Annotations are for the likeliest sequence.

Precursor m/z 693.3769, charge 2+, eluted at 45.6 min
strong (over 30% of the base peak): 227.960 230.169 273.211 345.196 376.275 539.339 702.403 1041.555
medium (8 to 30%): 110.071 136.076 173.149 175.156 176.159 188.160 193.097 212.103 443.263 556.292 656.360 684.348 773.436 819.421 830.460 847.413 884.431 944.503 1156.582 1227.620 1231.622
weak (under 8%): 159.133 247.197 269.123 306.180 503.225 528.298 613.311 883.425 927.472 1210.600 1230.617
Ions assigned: immonium Y (136.076); internal-PN (212.103); intact tag (230.169); internal-PNG (269.123); b1 (345.196); y1 (376.275); internal-PNGAY (503.225); a3 (528.298); y2 (539.339); b3 (556.292); b4 (613.311); a5 (656.360); b5 (684.348); y3 (702.403); y4 (773.436); a6 (819.421); y5 (830.460); b6 (847.413); y6-17 (927.472); y6 (944.503); y7 (1041.555)
Best match: (+229.16)-DPNGAYYK(+229.16)
Conf.: 99%
Chemical formula: C58[13C]8H98N12[15N]2O18; Precursor mass error: -0.0 ppm; Observed mass: 1384.739 Da; Order not shown by the fragments: none

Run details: The sample comes from Drosophila melanogaster. Recorded for this sample: material: embryos; time: 18-24 h after egg laying; extract: anti-HA immunoprecipitation; mixed conditions: BRWD3-HA IP and Oregon-R control IP, 3 replicates each. For digestion, trypsin was used. The measurements used Orbitrap Fusion as the mass spectrometer and HCD for fragmentation.